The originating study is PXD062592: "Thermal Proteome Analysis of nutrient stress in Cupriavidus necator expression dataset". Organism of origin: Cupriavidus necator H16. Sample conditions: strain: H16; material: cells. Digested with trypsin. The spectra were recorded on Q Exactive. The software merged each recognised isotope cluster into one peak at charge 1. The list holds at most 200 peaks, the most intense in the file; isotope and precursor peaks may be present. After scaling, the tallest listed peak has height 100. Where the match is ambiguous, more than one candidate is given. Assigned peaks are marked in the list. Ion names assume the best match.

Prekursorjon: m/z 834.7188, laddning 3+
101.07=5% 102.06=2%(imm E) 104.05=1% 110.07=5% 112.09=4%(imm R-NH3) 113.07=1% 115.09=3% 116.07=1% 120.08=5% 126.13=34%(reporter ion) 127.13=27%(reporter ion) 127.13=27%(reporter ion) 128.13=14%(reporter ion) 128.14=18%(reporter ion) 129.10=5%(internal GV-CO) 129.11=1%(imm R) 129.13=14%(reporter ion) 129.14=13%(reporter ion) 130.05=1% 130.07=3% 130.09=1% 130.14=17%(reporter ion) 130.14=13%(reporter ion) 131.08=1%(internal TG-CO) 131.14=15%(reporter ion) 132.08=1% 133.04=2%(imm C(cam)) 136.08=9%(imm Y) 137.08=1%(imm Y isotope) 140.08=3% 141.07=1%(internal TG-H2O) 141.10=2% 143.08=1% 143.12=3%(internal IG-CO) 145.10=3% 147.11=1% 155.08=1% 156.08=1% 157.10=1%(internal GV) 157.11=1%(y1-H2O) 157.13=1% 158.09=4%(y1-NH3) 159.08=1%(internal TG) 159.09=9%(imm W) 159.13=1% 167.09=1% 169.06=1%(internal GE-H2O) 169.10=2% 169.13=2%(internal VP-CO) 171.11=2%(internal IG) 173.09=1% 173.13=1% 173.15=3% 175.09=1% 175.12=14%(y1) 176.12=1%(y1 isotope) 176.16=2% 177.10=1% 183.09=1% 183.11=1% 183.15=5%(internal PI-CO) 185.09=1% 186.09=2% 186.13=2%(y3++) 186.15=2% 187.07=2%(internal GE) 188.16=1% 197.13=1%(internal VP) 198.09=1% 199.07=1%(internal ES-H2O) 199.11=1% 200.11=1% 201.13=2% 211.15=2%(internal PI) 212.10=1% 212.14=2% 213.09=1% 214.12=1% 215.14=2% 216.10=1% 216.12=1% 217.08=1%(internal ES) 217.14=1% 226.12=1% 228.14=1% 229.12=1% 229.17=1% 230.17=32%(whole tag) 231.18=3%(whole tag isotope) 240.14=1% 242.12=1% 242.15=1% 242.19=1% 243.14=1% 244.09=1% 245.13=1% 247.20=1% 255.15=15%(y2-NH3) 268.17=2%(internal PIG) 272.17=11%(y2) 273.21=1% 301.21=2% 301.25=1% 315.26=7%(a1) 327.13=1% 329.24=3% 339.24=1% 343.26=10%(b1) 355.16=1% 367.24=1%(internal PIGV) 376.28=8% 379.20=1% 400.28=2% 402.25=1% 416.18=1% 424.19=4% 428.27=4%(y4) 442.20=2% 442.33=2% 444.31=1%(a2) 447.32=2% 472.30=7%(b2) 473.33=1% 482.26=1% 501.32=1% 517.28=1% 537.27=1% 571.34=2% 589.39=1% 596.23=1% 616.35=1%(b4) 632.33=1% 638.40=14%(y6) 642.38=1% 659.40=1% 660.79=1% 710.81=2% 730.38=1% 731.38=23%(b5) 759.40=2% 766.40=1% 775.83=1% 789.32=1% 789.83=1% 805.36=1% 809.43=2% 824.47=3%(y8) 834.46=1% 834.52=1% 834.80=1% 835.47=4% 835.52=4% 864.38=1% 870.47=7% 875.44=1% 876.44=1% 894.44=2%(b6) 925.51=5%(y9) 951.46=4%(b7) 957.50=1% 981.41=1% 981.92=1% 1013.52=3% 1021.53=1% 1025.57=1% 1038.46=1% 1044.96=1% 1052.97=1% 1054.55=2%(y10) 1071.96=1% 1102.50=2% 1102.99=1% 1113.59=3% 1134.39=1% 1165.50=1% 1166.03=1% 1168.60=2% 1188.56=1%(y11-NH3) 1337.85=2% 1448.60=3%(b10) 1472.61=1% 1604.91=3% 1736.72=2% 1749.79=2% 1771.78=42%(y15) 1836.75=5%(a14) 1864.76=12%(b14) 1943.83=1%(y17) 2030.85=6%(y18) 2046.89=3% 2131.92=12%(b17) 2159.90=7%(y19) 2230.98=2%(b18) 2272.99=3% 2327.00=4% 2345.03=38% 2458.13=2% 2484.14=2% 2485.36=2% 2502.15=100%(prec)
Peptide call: [+229.1629]-IESGDYGWC[+57.0215]EETGEPIGVPR and a sodium ion in place of a proton (+21.982 Da), position not fixed by the fragments
Confidence: high